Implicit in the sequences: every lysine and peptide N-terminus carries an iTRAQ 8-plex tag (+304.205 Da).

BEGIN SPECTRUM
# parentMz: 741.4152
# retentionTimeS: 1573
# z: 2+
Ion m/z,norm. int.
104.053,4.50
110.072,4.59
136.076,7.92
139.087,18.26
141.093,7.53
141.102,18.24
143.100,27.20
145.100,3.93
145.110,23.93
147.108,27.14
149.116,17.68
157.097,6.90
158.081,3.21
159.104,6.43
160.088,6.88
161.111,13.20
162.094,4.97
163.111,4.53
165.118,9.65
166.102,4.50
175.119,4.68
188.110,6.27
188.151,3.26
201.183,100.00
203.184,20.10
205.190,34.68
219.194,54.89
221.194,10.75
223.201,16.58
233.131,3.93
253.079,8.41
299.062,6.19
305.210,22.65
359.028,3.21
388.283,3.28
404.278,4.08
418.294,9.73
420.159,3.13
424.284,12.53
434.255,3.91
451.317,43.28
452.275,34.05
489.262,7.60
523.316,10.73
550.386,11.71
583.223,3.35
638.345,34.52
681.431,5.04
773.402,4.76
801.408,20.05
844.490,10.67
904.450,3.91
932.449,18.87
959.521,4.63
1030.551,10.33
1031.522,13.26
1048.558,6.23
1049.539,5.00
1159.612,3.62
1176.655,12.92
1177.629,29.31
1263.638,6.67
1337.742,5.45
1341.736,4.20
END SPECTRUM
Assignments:
mz,ion
104.053,imm M
136.076,imm Y
305.210,whole tag
424.284,a1
451.317,y1
452.275,b1
523.316,b2
550.386,y2
638.345,b3
681.431,y3
801.408,b4
844.490,y4
904.450,a5
932.449,b5
959.521,y5
1030.551,y6
1031.522,b6
Putative IDs: {"FADYMVK": "99%"}
Formula: C55[13C]14H108N14[15N]2O17S | Measured neutral mass: 1480.816 Da

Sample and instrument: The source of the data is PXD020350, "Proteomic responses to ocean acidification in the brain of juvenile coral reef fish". The sample was taken from Acanthochromis polyacanthus. The sample: material: whole brain; time: juvenile, 5 weeks old; extract: protein, tryptic peptides, SCX fractionated; mixed channels: control and elevated CO2 (short-term, long-term, inter-generational) for sensitive and tolerant parental phenotypes. The sample was digested using trypsin. MS/MS acquired on Q Exactive HF.